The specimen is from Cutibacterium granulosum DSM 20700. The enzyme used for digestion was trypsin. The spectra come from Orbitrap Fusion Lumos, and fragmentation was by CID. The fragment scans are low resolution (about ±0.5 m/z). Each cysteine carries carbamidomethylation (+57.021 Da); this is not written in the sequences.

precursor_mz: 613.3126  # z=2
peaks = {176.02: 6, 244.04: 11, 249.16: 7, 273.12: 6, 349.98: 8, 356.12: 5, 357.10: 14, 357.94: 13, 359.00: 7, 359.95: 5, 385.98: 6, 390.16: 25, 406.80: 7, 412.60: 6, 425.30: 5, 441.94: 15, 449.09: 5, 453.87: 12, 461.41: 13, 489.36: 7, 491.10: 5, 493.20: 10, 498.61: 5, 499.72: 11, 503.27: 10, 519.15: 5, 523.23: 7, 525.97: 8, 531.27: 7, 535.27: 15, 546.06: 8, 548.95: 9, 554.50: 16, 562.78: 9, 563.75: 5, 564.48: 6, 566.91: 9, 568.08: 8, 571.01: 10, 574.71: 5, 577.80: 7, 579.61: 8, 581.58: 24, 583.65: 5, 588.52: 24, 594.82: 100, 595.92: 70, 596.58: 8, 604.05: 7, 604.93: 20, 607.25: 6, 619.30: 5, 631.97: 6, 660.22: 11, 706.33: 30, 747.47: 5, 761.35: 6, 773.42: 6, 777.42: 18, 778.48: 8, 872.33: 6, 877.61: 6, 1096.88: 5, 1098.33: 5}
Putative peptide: FTAEASASASRK (0.99)
Modifications: none
Molecular formula: C51H84N16O19
Monoisotopic mass: 1224.6099 Da
Intensity explained: 20%
Backbone bonds with an ion: 7 of 11
Measured neutral mass: 1224.611 Da
Order not shown by the fragments: F1-T2, A7-S8, S10-K12
Ion assignments: 249.16 (b2) | 390.16 (y3) | 449.09 (b4) | 453.87 (y9++) | 461.41 (y4) | 489.36 (y10++) | 607.25 (b6) | 619.30 (y6) | 660.22 (b7-H2O) | 706.33 (y7) | 777.42 (y8) | 778.48 (y8 13C)